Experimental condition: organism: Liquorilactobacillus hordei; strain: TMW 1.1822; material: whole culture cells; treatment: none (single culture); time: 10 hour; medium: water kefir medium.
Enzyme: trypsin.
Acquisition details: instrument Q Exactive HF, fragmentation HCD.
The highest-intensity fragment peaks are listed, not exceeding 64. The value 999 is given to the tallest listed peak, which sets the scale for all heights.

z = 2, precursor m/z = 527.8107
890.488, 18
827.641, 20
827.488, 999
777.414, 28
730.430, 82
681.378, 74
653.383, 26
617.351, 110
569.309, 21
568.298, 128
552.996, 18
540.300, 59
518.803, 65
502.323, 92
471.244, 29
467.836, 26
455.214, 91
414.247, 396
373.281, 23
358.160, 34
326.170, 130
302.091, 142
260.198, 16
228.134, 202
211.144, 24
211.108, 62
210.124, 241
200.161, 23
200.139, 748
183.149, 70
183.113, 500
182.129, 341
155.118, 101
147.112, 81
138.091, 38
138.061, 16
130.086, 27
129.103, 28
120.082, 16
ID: QVPLDELLK [very strong, 99%]
Modified residues: none | Formula: C48H83N11O15 | Monoisotopic mass: 1053.6070 Da | Precursor error: -0.2 ppm | Share of listed intensity explained: 73% | Cleavages seen: 7 of 8 | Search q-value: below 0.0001 | From protein: Hydroxyacid dehydrogenase (BSQ49_11500, A0A3Q8CEN8) | Protein's organism: Liquorilactobacillus hordei | Neutral mass: 1053.607 Da
Matched peaks: 129.103 -> y1-H2O+; 130.086 -> y1-NH3+; 147.112 -> y1+; 183.149 -> int PL-CO; 200.139 -> a2+; 210.124 -> b2-H2O+; 211.108 -> b2-NH3+; 211.144 -> int PL; 228.134 -> b2+; 260.198 -> y2+; 326.170 -> int PLD; 358.160 -> int LDE; 373.281 -> y3+; 414.247 -> y7++; 455.214 -> int PLDE; 471.244 -> int LDEL; 502.323 -> y4+; 518.803 -> precursor-H2O++; 568.298 -> int PLDEL; 617.351 -> y5+; 681.378 -> int PLDELL; 730.430 -> y6+; 777.414 -> b7-H2O+; 827.488 -> y7+